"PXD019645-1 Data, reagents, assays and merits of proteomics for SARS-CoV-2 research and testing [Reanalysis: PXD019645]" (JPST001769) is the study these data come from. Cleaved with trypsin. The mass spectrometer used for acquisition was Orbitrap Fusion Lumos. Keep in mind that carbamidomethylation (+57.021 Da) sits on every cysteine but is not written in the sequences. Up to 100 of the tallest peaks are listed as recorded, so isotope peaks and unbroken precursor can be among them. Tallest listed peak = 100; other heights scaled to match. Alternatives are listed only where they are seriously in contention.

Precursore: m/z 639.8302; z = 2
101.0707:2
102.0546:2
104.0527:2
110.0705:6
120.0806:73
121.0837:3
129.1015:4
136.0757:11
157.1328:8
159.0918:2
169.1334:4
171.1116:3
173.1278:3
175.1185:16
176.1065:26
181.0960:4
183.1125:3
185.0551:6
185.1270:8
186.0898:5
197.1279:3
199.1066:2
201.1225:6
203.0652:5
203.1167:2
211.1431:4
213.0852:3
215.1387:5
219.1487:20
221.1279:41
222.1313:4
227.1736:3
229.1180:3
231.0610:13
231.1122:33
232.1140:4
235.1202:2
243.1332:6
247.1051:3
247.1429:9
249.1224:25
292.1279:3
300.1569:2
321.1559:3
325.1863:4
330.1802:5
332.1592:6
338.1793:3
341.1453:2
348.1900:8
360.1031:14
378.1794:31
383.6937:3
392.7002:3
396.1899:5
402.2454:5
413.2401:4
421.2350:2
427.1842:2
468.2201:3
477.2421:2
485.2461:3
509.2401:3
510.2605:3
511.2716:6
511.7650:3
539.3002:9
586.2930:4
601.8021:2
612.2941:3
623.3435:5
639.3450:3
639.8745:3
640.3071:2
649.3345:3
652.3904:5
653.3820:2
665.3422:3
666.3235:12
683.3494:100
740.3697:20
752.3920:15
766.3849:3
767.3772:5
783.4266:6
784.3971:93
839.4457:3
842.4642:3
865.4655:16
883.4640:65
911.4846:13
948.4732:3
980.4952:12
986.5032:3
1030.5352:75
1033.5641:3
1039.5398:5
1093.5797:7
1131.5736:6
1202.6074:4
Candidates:
- FTFVTPTFYR | 99%
Formula: C64H87N13O15; Theoretical neutral mass: 1277.6445 Da; Precursor mass error: +1.1 ppm; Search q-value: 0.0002; Neutral mass: 1277.646 Da; Order taken from the database: none
Peak identities:
- 120.0806: Imm-F
- 121.0837: Imm-F M+1
- 136.0757: Imm-Y
- 171.1116: int(TP-CO)
- 173.1278: int(VT-CO)
- 175.1185: y1
- 181.0960: int(TP-H2O)
- 183.1125: int(VT-H2O)
- 199.1066: int(TP)
- 201.1225: int(VT)
- 219.1487: int(FV-CO)
- 221.1279: a2
- 222.1313: a2 M+1
- 231.1122: b2-H2O
- 232.1140: b2-H2O M+1
- 247.1429: int(FV)
- 249.1224: b2
- 300.1569: int(TPT)
- 321.1559: y2-NH3
- 330.1802: int(TFV-H2O)
- 338.1793: y2
- 348.1900: int(TFV)
- 378.1794: b3-H2O
- 383.6937: y6-H2O++
- 392.7002: y6++
- 396.1899: b3
- 468.2201: y3-NH3
- 477.2421: b4-H2O
- 485.2461: y3
- 509.2401: int(PTFY)
- 586.2930: y4
- 665.3422: y5-H2O
- 666.3235: y5-NH3
- 683.3494: y5
- 766.3849: y6-H2O
- 767.3772: y6-NH3
- 784.3971: y6
- 865.4655: y7-H2O
- 883.4640: y7
- 1030.5352: y8
- 1131.5736: y9